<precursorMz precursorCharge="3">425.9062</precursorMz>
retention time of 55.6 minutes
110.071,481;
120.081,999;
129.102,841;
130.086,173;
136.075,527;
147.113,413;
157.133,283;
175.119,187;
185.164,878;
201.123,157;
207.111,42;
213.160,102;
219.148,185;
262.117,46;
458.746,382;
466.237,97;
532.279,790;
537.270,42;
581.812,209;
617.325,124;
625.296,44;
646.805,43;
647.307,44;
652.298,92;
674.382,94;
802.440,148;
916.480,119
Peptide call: IVFNQDKQGVK
Certainty: very strong
Mods: none; Elemental formula: C57H94N16O17; Monoisotopic mass: 1274.6983 Da; Bond coverage: 6 of 10; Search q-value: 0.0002; Protein's organism: Pseudomonas putida; Observed mass: 1274.697 Da; Order not shown by the fragments: D6-V10
Annotation: immonium F 120.081, y1-H2O 129.102, y1-NH3 130.086, y1 147.113, a2 185.164, b2 213.160, FN internal 262.117, y8++ 458.746, y9++ 532.279, y10++ 581.812, y6 674.382, y7 802.440, y8 916.480

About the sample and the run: Species sampled: Pseudomonas putida KT2440. Sample conditions: strain: PaW85 (KT2440 isogenic); material: whole cells; genotype: truA deletion; medium: M9 glucose + casamino acids; time: mid-log phase. The enzyme used for digestion was trypsin. The mass spectrometer was LTQ Orbitrap XL.